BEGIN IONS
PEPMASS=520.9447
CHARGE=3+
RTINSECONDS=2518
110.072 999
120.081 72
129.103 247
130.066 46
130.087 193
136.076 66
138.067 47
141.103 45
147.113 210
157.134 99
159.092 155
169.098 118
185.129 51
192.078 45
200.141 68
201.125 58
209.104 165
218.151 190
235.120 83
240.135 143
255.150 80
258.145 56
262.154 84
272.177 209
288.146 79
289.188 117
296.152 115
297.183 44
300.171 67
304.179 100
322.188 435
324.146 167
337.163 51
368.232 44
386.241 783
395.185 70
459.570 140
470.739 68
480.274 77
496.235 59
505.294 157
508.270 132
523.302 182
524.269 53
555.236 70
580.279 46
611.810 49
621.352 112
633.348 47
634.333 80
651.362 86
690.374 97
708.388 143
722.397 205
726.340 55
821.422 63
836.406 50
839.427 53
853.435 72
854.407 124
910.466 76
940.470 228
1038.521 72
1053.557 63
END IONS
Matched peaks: 110.072 -> imm(H), 386.241 -> y4, 322.188 -> b3, 129.103 -> y1-H2O, 940.470 -> y9, 147.113 -> y1, 272.177 -> internal-WL-CO, 722.397 -> y7, 130.087 -> y1-NH3, 218.151 -> y2, 523.302 -> y5, 324.146 -> internal-HW, 209.104 -> internal-AH, 159.092 -> imm(W), 708.388 -> b6, 240.135 -> internal-PAA, 459.570 -> y12^3, 508.270 -> b4, 169.098 -> internal-PA, 289.188 -> y3, 296.152 -> internal-HW-CO, 621.352 -> b5, 304.179 -> b3-H2O, 157.134 -> a2, 690.374 -> b6-H2O, 651.362 -> y6, 262.154 -> y5^2, 235.120 -> internal-HP, 634.333 -> y6-NH3, 480.274 -> a4, 910.466 -> b8, 1038.521 -> b9, 853.435 -> y8, 395.185 -> internal-AHW, 200.141 -> y2-H2O, 470.739 -> y9^2, 300.171 -> internal-WL, 821.422 -> b7-H2O, 1053.557 -> y10, 201.125 -> y2-NH3, 839.427 -> b7, 185.129 -> b2, 337.163 -> internal-AQH, 836.406 -> y8-NH3, 611.810 -> y11-NH3^2, 141.103 -> internal-PA-CO, 368.232 -> y4-H2O
ID: LAHWLSMAQHPAAK [0.99]
PTMs: none
Elemental formula: C71H109N21O17S
Monoisotopic mass: 1559.8031 Da
Cleavages seen: 12 of 13
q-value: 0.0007
From protein: Phosphoenolpyruvate carboxykinase, cytosolic [GTP] (PCK1, P35558)
Cleavage: one end was not made by the enzyme

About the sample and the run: The sample was prepared from Homo sapiens. The protease here was trypsin. Fragmentation: HCD; instrument: Q Exactive.